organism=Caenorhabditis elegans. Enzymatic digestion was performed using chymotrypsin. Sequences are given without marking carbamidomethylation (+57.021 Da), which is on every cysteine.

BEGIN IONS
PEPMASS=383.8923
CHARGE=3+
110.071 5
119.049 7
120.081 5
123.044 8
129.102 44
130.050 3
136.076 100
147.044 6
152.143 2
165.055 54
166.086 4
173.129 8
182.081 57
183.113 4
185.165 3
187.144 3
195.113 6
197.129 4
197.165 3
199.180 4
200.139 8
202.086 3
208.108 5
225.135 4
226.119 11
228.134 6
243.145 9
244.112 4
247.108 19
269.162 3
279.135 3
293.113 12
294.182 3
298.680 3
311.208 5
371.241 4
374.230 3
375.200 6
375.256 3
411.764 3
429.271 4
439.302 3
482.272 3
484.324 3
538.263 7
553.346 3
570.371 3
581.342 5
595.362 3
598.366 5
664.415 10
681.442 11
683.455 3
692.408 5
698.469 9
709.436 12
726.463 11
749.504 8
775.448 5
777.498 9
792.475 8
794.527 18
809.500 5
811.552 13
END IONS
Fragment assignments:
y1 182.08
b2 243.15
b3 371.24
b6 726.46
y2-H2O 293.11
b2-H2O 225.14
b2-NH3 226.12
b5-H2O 595.36
b5-NH3++ 298.68
b6-NH3 709.44
b7-NH3++ 411.76
a6 698.47
int KKNL 484.32
immonium Y 136.08
ID: KNKKNLIEY - 0.99
Calculated monoisotopic mass: 1148.6554 Da | Intensity explained: 39% | Bond coverage: 4 of 8 | Protein match: Large ribosomal subunit protein eL19 (rpl-19, O02639) | Position in protein: 133-141 | Protein's organism: Caenorhabditis elegans | Observed mass: 1148.655 Da | Residues the ladder does not order: K1-N2, K4-L6, I7-E8